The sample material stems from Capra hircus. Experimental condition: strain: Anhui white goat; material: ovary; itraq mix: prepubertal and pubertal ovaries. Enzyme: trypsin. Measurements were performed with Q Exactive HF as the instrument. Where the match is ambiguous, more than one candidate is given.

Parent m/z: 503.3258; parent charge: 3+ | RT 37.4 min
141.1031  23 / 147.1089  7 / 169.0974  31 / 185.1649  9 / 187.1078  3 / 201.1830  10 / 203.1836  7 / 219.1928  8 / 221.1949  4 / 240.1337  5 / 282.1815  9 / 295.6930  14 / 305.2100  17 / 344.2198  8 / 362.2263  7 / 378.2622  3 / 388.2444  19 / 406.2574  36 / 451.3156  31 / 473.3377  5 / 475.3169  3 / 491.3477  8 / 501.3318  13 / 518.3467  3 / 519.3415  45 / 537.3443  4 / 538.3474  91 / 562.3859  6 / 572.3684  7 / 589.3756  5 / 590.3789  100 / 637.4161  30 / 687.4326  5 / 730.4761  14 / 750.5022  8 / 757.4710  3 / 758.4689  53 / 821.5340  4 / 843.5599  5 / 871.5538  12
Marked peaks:
451.3156 → y1
538.3474 → y2
637.4161 → y3
750.5022 → y4
821.5340 → y5
406.2574 → b1
519.3415 → b2
590.3789 → b3
687.4326 → b4
758.4689 → b5
871.5538 → b6
501.3318 → b2-H2O
572.3684 → b3-H2O
378.2622 → a1
491.3477 → a2
562.3859 → a3
730.4761 → a5
843.5599 → a6
141.1031 → int AP-CO
169.0974 → int AP
187.1078 → int VS
240.1337 → int APA
282.1815 → int IAP
305.2100 → cleaved tag
Peptide call: [iTRAQ8plex]-TIAPALVSK[iTRAQ8plex] (99%)
Calculated mass: 1506.9595 Da
Error: -2.6 ppm
Measured neutral mass: 1506.956 Da
Stretches of unproven order: none